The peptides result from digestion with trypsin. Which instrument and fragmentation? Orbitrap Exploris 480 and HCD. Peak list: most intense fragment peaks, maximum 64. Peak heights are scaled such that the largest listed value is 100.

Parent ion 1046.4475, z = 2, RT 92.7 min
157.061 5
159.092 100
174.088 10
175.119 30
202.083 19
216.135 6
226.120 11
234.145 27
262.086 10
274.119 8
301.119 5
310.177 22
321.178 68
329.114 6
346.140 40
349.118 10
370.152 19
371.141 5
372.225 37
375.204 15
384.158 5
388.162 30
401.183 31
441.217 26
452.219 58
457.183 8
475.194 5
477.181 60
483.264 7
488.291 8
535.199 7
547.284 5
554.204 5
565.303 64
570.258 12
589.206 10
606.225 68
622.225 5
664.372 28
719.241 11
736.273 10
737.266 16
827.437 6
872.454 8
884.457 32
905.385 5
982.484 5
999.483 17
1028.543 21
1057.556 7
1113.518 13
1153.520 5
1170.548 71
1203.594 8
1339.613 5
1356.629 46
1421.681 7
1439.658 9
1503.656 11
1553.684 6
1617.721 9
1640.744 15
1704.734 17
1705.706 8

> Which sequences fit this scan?
NSWSNM(+15.99)WGNDGYVLMSSK, probability 0.99

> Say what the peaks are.
W immonium at 159.092, y11 at 1170.548, y3 at 321.178, y5 at 565.303, y4 at 452.219, y12 at 1356.629, y8 at 884.457, b3 at 388.162, y6 at 664.372, y2 at 234.145, b2 at 202.083, b3-H2O at 370.152, y9 at 999.483, y15 at 1704.734, y15-CH4SO at 1640.744, y10 at 1113.518, y13 at 1503.656, b6-NH3 at 719.241, internal-SNM(+15.99) at 349.118, b6 at 736.273, internal-NM(+15.99) at 262.086, a2 at 174.088, y14 at 1617.721, y13-CH4SO at 1439.658, b4-H2O at 457.183, internal-SW at 274.119, internal-WSNM(+15.99) at 535.199, y7 at 827.437, y2-H2O at 216.135, b4 at 475.194, y11-NH3 at 1153.520, y12-NH3 at 1339.613

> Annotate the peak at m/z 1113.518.
The signal at m/z 1113.518 is annotated y10: the last 10 residues (NDGYVLMSSK), charge 1+.